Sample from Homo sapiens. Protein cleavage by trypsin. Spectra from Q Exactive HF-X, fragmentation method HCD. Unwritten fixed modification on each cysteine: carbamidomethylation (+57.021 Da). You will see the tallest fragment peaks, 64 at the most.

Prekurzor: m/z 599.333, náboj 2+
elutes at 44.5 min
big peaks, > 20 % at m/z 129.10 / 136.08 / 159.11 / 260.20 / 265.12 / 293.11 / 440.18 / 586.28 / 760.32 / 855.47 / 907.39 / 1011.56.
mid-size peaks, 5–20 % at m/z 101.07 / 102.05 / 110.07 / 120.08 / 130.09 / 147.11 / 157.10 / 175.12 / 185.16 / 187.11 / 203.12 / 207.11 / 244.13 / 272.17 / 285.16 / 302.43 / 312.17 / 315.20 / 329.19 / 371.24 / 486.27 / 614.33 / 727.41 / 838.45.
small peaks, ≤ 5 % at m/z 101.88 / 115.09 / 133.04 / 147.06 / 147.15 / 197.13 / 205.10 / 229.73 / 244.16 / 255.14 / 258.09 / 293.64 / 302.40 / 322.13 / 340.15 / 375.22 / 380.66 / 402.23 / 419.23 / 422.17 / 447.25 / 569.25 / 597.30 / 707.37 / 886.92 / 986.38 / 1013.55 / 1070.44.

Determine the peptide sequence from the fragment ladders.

Converting the precursor at m/z 599.333 (2+) to neutral mass gives 1196.651 Da.

Reading from the C-terminal end, the y series starts at water plus a proton (19.018):
y1 175.12: +156.10 = R
y2 272.17: +97.05 = P
y3 371.24: +99.07 = V
y4 486.27: +115.03 = D
y5 614.33: +128.06 = Q
y6 727.41: +113.08 = L/I
y7 855.47: +128.06 = Q
y ion 1011.56: +156.09 = a gap, perhaps R, or G + V
Remainder from the last y ion to MH+: 186.10 = a gap, perhaps W, or S + V

b-ion ladder, read starting at the N-terminus, from a single proton (1.007):
b2 187.11: +186.10 = a gap, perhaps S + V
b3 244.13: +57.02 = G

Joining the ladders at b 244.13 and y 855.47: 99.07 = V

Combined: [gap 186.10]GVQLQDVPR. These steps give only the mass of each gap. Mass does not tell L from I, so L stands for either.

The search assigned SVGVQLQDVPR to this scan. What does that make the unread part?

186.10 = SV (calculated 186.100)
Total: 1196.651 Da calculated, 1196.651 Da from the precursor.

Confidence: firm, 99%
Assignments: 175.12 (y1) | 272.17 (y2) | 371.24 (y3) | 486.27 (y4) | 614.33 (y5) | 727.41 (y6) | 855.47 (y7) | 1011.56 (y9) | 187.11 (b2) | 244.13 (b3) | 255.14 (y2-NH3) | 597.30 (y5-NH3) | 838.45 (y7-NH3) | 419.23 (y7-H2O++) | 159.11 (a2) | 285.16 (int GVQ) | 101.07 (Q immonium)